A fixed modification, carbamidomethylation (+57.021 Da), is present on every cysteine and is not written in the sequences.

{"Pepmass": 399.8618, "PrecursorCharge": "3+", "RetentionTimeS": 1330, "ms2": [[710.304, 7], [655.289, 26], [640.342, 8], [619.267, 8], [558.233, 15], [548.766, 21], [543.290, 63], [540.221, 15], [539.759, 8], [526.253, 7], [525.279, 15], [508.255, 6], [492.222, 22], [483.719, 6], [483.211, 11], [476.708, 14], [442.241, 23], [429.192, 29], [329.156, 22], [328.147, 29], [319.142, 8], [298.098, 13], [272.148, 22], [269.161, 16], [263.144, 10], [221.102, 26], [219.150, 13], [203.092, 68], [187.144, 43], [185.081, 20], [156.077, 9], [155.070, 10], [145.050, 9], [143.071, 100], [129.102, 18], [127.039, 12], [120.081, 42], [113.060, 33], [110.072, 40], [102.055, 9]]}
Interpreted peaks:
- y2 +HL, 269.161
- y3 +C, 429.192
- y4 +E, 558.233
- y5 +P, 655.289
- y5++, 328.147
- y8++ +RGD, 492.222
- y9++ +I, 548.766
- b5, 543.290
- b5++, 272.148
- b6 +P, 640.342
- y4-H2O, 540.221
- y5-H2O++, 319.142
- y9-H2O++, 539.759
- b5-H2O, 525.279
- b5-H2O++, 263.144
- a2, 187.144
- int CH, 298.098
- int RGD, 329.156
- int IRGD, 442.241
- immonium E, 102.055
- immonium H, 110.072
Possible sequences:
  TIRGDPECHL: secure
Modifications: only the fixed ones
Monoisotopic mass: 1196.5608 Da
Cleavages seen: 6 of 9
Order taken from the database: R3-D5, H9-L10

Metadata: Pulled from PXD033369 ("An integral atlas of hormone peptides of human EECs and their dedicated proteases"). Sample origin: Homo sapiens. Human ileum-derived organoids with doxycycline-inducible NEUROG3 were differentiated into enteroendocrine cells to study prohormone processing. CRISPR-Cas9 knockouts of hormone-processing proteases (PCSK1, PCSK2, PCSK1/PCSK2, CPE, CPB1 and others) were compared with parental and wild-type sibling clones by peptidomics of intracellular lysates and stimulated secretomes, in technical triplicates. The sample: genotype: wild type. The experiment did not involve protease digestion of the sample. Measured on Orbitrap Exploris 480.